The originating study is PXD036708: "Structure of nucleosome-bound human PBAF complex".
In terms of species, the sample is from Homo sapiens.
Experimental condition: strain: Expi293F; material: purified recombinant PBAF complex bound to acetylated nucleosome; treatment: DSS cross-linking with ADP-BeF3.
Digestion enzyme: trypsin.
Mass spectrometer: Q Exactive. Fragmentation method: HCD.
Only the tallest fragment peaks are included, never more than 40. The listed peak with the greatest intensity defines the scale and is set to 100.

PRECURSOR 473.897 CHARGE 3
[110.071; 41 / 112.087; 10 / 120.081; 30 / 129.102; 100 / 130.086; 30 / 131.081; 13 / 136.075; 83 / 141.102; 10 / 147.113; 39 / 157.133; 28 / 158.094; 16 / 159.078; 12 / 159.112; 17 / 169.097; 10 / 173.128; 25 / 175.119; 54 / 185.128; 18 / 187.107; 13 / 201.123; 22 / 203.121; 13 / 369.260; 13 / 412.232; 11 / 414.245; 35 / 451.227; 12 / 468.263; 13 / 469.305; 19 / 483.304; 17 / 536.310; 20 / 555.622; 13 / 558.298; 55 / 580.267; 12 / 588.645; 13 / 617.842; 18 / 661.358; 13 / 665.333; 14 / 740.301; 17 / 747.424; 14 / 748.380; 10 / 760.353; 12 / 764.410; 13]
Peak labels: 175.119 [y1 +R], 451.227 [y3 +FE], 580.267 [y4 +E], 740.301 [y5 +C[+57.0215]], 369.260 [b3 +RLV], 483.304 [b4 +N], 158.094 [y1-NH3], 112.087 [imm. R-NH3], 120.081 [imm. F]
Candidate: RLVNS[-18.0106]QC[+57.0215]EFER (prob. 90%)
Modified residues: dehydration on S5 and carbamidomethylation on C7
Elemental formula: C59H94N20O19S
Share of listed intensity explained: 19%
From protein: Bromodomain-containing protein 7 (BRD7, Q9NPI1)
Location: 332-342
Taxon: Homo sapiens